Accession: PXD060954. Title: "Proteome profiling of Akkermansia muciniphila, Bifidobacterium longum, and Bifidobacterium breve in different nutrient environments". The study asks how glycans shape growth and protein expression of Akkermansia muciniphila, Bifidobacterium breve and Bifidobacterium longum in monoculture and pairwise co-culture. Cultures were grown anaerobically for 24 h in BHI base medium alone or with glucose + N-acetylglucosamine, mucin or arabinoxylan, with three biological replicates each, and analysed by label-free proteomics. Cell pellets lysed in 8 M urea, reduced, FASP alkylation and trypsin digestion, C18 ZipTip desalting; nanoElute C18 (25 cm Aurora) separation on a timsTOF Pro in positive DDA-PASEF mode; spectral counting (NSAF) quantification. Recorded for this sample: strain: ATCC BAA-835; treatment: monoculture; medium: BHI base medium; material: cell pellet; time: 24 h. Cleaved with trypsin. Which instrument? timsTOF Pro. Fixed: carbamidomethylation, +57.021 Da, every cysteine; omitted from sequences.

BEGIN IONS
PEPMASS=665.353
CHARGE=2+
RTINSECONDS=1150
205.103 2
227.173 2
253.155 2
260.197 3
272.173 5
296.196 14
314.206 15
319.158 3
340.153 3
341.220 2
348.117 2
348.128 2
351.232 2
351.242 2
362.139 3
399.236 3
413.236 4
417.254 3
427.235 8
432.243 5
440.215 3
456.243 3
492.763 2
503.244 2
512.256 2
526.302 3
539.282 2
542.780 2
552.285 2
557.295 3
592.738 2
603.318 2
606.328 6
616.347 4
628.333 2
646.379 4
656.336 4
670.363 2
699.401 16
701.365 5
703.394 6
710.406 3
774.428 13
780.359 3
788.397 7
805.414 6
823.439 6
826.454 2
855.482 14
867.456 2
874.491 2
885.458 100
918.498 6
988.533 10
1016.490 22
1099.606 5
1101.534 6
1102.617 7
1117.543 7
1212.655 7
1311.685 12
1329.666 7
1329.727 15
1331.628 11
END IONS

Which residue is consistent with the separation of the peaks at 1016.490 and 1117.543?
The gap comes to 101.053. The residue that fits is threonine (T), residue mass 101.048.

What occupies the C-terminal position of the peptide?
Arginine (R).

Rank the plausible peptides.
#1 VLTMPSGMQLPR, 99%

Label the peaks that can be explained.
y2: 272.173
y6: 701.365
y7: 788.397
y8: 885.458
y9: 1016.490
y10: 1117.543
b3: 314.206
y8-H2O: 867.456
b3-H2O: 296.196
b4-H2O: 427.235
prec-H2O 2+: 656.336